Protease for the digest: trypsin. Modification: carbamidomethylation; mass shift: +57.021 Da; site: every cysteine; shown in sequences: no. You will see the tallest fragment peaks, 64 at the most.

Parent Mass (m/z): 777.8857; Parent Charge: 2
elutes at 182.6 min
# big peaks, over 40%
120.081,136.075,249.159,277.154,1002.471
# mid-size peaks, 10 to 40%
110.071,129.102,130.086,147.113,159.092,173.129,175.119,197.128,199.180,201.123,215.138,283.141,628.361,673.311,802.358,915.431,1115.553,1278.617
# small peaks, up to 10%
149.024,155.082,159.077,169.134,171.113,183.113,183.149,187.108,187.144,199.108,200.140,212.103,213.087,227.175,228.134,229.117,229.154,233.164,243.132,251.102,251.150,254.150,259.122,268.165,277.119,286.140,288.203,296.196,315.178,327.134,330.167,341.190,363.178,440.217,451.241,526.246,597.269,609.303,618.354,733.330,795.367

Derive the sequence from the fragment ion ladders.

Precursor m/z 777.8857 at 2+ works out to 1553.757 Da neutral mass.

The y-ion series, read from the C-terminus, with a start of 19.018 (water plus a proton):
y1 175.119: +156.101 = R
y3 363.178: +188.059 = possibly G + M (order not shown)
y4 526.246: +163.068 = Y
y5 673.311: +147.065 = F
y6 802.358: +129.047 = E
y7 915.431: +113.073 = L/I
y8 1002.471: +87.040 = S
y9 1115.553: +113.082 = L/I
y10 1278.617: +163.064 = Y
From the final y ion to the whole peptide (MH+): 276.15 = possibly L/I + Y (order not shown)

b ladder, read from the N-terminal end, beginning with a proton (1.007):
b2 277.154: +276.147 = possibly L/I + Y (order not shown)
b3 440.217: +163.063 = Y

The steps fix <276.147>YLSLEFY<188.059>R, where a mass stands for residues that they leave open. Read L as L or I.

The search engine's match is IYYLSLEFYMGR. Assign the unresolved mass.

276.147 = IY (calculated 276.147)
188.059 = MG (calculated 188.062)
Peptide mass: 1553.759 Da (calculated).

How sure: high, 99%
Fragment assignments:
175.12: y1 +R
363.18: y3 +MG
526.25: y4 +Y
673.31: y5 +F
802.36: y6 +E
915.43: y7 +L
1002.47: y8 +S
1115.55: y9 +L
1278.62: y10 +Y
277.15: b2 +IY
440.22: b3 +Y
249.16: a2
173.13: int. LS-CO
183.11: int. LS-H2O
201.12: int. LS
215.14: int. LE-CO
243.13: int. LE
277.12: int. EF
327.13: int. YY
330.17: int. SLE
120.08: immonium F
136.08: immonium Y